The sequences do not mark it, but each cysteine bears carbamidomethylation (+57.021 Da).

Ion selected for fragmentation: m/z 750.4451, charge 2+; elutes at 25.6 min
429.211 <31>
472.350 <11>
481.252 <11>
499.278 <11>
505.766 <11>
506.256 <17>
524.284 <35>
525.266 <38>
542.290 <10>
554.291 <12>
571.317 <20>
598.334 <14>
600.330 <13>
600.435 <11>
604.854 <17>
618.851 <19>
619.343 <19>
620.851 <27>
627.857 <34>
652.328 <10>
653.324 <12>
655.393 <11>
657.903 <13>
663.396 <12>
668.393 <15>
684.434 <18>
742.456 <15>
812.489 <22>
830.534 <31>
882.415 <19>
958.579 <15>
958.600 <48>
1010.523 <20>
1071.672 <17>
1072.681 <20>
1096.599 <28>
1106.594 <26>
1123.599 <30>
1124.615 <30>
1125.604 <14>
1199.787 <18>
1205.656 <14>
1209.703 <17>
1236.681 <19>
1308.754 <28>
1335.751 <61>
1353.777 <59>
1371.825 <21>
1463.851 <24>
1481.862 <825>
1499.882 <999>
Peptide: QGDKIQTEKLIVK, firm
Mods: none
Formula: C66H118N18O21
Calculated monoisotopic mass: 1498.8719 Da
Bonds covered: 10 of 12
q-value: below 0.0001
Peaks accounted for:
b4	429.211
y4	472.350
b9-H2O++	505.766
b9-NH3++	506.256
b5-H2O	524.284
b5-NH3	525.266
b5	542.290
b10++	571.317
b11-H2O++	618.851
b11-NH3++	619.343
b11++	627.857
b6-NH3	653.324
y11++	657.903
b12-H2O++	668.393
y7	830.534
y8	958.600
b9-H2O	1010.523
y9	1071.672
y9 isotope	1072.681
b10-H2O	1123.599
y10	1199.787
b11-H2O	1236.681
b12-H2O	1335.751
b12	1353.777
y12	1371.825
prec	1499.882

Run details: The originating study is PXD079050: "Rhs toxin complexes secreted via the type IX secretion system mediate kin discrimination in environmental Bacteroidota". Source species: Chryseobacterium nematophagum. Sample conditions: material: culture supernatant (secreted proteins); genotype: wild type; time: overnight culture; extract: TCA precipitation. For digestion, trypsin was used. Measurements were performed with timsTOF HT as the instrument.